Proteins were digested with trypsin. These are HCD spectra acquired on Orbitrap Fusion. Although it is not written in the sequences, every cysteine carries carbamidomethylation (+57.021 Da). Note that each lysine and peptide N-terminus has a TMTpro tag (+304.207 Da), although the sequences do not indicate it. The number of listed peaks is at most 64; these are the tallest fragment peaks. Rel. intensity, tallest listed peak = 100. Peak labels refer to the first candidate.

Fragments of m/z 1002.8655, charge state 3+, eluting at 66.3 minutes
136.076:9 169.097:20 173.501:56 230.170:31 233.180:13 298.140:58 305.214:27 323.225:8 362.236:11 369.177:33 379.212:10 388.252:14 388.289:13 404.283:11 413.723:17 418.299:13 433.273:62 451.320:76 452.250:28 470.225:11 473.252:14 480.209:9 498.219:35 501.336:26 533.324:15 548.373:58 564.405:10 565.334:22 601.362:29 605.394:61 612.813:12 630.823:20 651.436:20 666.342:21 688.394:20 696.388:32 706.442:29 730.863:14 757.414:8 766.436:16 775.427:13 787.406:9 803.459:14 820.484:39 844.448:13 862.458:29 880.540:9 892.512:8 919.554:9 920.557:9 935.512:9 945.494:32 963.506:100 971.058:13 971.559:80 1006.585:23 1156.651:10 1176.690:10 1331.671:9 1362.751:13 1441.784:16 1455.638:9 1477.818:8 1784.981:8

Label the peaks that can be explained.
int. AP = 169.097; int. PAE = 298.140; cleaved tag = 305.214; b1 = 362.236; int. PAEA = 369.177; b2 = 433.273; y1 = 451.320; int. PAEAE = 498.219; y2 = 548.373; b4 = 601.362; y3 = 605.394; b5 = 688.394; y4 = 706.442; b6-H2O = 757.414; b6 = 775.427; y5-NH3 = 803.459; y5 = 820.484; b7-H2O = 844.448; b7 = 862.458; y6 = 919.554; y6 iso1 = 920.557; a8 = 935.512; b8-H2O = 945.494; b8 = 963.506; y7 = 1006.585; y9 = 1176.690; b12 = 1331.671; y11 = 1362.751

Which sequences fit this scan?
GAPASSSTPAEAELAGEGISVNTGPK 0.99

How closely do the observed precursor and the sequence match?
Since the calculated m/z is 1002.8674, the error works out to -1.9 ppm.

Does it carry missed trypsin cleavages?
The peptide contains none.

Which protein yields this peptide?
Phosducin-like protein (Pdcl, Q63737), residues 35 to 60 (other genes whose proteins hold it: 2).

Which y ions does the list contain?
y1, y2, y3, y4, y5, y6, y7, y9 and y11.